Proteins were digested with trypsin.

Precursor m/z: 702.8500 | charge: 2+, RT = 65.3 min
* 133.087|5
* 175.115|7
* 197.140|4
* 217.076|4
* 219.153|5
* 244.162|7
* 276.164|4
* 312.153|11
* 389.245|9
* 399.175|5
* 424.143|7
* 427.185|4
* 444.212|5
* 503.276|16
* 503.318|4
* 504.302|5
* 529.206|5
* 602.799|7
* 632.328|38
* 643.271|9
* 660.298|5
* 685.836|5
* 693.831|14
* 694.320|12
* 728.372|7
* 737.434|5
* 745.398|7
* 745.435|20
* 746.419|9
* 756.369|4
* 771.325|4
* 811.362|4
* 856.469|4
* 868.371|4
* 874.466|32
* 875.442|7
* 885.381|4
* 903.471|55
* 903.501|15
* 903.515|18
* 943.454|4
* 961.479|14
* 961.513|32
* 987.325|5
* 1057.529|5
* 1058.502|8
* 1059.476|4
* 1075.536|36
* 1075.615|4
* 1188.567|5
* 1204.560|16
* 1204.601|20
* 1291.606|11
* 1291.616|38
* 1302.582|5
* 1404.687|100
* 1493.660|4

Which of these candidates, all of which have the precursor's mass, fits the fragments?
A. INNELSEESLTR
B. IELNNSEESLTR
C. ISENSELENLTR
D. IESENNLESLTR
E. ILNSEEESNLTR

Candidate C. The number of matched b and y ions is 3 for A, 3 for B, 10 for C, 4 for D and 3 for E.

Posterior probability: 99%
Matched peaks: 276.164 -> y2+, 312.153 -> b3-H2O+, 389.245 -> y3+, 427.185 -> b4-NH3+, 444.212 -> b4+, 602.799 -> y10++, 632.328 -> y5+, 856.469 -> y7-H2O+, 874.466 -> y7+, 885.381 -> b8-NH3+, 961.479 -> y8+, 1057.529 -> y9-H2O+, 1058.502 -> y9-NH3+, 1075.536 -> y9+, 1204.601 -> y10+, 1291.616 -> y11+